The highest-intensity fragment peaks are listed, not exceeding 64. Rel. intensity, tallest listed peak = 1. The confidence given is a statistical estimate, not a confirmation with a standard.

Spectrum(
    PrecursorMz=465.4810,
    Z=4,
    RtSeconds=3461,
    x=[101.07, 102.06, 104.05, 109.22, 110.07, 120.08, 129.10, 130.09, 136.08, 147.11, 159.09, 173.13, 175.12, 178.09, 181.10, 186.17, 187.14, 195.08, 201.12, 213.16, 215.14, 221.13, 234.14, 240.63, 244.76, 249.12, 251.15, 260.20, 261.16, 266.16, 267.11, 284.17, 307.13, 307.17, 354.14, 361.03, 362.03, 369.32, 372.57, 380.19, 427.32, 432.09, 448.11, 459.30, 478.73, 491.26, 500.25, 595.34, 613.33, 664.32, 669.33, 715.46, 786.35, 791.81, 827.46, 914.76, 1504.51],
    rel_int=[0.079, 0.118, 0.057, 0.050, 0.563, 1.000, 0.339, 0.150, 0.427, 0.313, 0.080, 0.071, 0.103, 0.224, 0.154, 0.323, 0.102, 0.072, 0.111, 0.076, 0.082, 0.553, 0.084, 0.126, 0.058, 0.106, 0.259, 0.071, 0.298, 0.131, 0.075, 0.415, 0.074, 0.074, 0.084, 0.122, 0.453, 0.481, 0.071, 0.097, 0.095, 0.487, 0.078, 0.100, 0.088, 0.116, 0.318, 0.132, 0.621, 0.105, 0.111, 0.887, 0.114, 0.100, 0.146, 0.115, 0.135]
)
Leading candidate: IHEM[Oxidation]QETFTILSEHK (99%)
Formula: C81H127N21O27S
Error: +1.0 ppm
Backbone bonds with an ion: 7 of 14
Observed mass: 1857.895 Da
Stretches of unproven order: I1-H2, M4-F8, T9-I10, S12-E13
Annotated peaks: F immonium at 120.08, y5 at 613.33, H immonium at 110.07, y2 at 284.17, y1-18 at 129.10, y4 at 500.25, y1 at 147.11, b2 at 251.15, y1-17 at 130.09, y7 at 827.46, y2-18 at 266.16, E immonium at 102.06, b3 at 380.19, internal SEH at 354.14, Q immonium at 101.07, y5^2 at 307.17, M immonium at 104.05

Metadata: The sample analysed here came from Drosophila melanogaster. Sample conditions: strain: w1118; material: sperm from seminal vesicles; time: 7 days old; medium: cornmeal medium. Proteins were cut into peptides with trypsin. MS/MS acquired on Q Exactive.